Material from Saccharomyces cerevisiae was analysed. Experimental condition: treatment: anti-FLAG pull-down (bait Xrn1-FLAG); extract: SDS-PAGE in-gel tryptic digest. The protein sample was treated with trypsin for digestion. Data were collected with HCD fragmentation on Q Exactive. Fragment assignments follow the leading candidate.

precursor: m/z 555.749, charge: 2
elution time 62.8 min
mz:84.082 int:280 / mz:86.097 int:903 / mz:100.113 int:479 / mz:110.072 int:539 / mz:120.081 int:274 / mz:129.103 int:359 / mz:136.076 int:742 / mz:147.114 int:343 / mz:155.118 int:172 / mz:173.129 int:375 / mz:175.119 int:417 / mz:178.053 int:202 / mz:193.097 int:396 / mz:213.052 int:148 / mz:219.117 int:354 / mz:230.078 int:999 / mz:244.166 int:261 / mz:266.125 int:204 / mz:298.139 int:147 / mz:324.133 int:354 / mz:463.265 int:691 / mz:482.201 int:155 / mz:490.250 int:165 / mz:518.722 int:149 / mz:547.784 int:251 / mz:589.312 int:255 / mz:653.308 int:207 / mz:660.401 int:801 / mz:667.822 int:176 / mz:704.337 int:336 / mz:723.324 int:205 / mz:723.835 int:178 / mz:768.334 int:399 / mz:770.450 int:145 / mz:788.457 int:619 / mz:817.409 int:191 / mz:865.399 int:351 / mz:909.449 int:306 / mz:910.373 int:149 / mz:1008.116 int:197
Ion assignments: y1 (175.119), y4 (490.250), y5 (653.308), y6 (768.334), b2 (230.078), y5-CH4SO (589.312), y6-CH4SO (704.337), b2-NH3 (213.052), immonium L/I (86.097), immonium Y (136.076)
Peptide candidates: {"DNIDYAPM[Oxidation]R": "99%"}
Chemical formula: C46H71N13O17S; Explained intensity: 33%; Backbone bonds with an ion: 5 of 8; From protein: Nucleoporin NUP192 (NUP192, P47054); Species: Saccharomyces cerevisiae; Residues the ladder does not order: D1-N2, A6-M8